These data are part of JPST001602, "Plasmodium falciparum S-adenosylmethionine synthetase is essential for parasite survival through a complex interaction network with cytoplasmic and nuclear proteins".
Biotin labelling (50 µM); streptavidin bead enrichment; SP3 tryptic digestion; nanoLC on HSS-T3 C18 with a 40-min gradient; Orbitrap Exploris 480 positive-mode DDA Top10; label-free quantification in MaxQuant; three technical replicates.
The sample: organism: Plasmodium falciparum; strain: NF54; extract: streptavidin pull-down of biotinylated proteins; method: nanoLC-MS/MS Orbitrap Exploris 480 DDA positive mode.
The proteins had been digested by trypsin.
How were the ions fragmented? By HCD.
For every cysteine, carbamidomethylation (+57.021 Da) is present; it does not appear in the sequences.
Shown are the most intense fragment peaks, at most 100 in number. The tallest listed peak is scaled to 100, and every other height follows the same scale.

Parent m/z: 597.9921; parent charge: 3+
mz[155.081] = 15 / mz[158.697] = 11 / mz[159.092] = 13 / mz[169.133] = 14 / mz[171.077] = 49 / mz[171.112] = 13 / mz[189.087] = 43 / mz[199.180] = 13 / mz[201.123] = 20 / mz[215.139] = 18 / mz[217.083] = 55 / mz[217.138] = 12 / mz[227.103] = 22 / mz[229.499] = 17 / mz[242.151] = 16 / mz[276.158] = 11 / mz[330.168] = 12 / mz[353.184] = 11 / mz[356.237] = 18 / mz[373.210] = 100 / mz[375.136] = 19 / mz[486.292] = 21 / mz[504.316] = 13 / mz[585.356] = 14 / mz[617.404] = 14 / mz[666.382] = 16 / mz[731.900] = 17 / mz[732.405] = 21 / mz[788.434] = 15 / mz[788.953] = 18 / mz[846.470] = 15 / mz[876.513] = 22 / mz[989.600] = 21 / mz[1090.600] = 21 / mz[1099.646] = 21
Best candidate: TDLMENVIKYVIPEK - 99%
Monoisotopic mass: 1790.9488 Da | Precursor mass error: +3.1 ppm | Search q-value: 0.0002 | Neutral mass: 1790.954 Da | Residues the ladder does not order: T1-D2, E5-V7, K9-Y10, E14-K15
Peak assignments: 189.087 a2, 217.083 b2, 227.103 PE internal, 276.158 y2, 330.168 b3, 373.210 y3, 375.136 MEN internal, 486.292 y4, 504.316 VIKY internal, 585.356 y5, 666.382 y11²⁺, 731.900 y12²⁺, 732.405 y12²⁺ iso1, 788.434 y13²⁺, 876.513 y7, 989.600 y8